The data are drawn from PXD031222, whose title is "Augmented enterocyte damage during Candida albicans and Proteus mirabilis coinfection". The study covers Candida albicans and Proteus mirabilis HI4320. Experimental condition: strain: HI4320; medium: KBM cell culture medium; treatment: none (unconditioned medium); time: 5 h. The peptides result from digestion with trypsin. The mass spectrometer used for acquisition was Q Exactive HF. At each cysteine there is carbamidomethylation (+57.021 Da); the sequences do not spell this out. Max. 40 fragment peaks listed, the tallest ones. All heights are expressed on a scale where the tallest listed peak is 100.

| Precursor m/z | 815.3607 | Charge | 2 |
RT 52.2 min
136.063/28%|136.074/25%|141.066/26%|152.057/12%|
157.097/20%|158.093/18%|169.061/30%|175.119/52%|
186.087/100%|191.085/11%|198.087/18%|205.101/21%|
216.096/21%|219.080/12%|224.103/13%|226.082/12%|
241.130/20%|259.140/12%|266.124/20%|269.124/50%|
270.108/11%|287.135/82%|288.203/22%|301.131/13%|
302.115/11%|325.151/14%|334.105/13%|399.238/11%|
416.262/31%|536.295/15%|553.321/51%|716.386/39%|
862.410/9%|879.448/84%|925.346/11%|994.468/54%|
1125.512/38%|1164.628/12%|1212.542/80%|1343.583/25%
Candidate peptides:
  ANTMSMDYYHQIR: 0.99
Mods: none | Formula: C69H104N20O22S2 | Error: -0.4 ppm | Intensity explained: 78% | Bonds covered: 11 of 12 | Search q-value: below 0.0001 | Protein: Bifunctional aspartokinase/homoserine dehydrogenase (thrA, B1VJ39)
Fragment matches: 136.074 (imm Y); 158.093 (a2); 169.061 (b2-NH3); 175.119 (y1); 186.087 (b2); 191.085 (int MS-CO); 219.080 (int MS); 259.140 (a3); 266.124 (int HQ); 269.124 (b3-H2O); 270.108 (b3-NH3); 287.135 (b3); 288.203 (y2); 301.131 (int YH); 334.105 (int SMD); 399.238 (y3-NH3); 416.262 (y3); 536.295 (y4-NH3); 553.321 (y4); 716.386 (y5); 879.448 (y6); 994.468 (y7); 1125.512 (y8); 1212.542 (y9); 1343.583 (y10)